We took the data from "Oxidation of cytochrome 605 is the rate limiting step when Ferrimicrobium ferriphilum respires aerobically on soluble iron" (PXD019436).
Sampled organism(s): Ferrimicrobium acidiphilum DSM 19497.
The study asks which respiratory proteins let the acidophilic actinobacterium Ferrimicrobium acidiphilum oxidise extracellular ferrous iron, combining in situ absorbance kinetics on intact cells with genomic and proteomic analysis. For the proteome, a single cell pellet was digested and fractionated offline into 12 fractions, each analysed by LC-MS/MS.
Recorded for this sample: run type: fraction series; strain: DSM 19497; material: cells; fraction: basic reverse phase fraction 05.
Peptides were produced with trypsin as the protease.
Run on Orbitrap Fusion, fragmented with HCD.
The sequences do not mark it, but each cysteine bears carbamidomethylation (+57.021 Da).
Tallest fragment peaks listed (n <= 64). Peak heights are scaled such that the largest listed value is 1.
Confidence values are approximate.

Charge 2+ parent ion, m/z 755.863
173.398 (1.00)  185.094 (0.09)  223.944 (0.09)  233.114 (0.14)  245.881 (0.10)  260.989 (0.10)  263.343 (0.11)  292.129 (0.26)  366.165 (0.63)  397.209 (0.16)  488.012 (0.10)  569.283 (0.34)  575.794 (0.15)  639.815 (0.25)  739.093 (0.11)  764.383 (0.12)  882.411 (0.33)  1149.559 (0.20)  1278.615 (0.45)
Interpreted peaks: 233.114 [y2] | 569.283 [b5] | 882.411 [b8] | 1278.615 [b12] | 639.815 [b12^2] | 397.209 [int(PGLE)]
Top hit: VGFHQPESPGLEVD, 90%
Modifications: none
Matched intensity: 35%
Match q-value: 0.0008
Source protein: Phenylalanine--tRNA ligase beta subunit (pheT, A0A0D8FSR6)
Observed mass: 1509.711 Da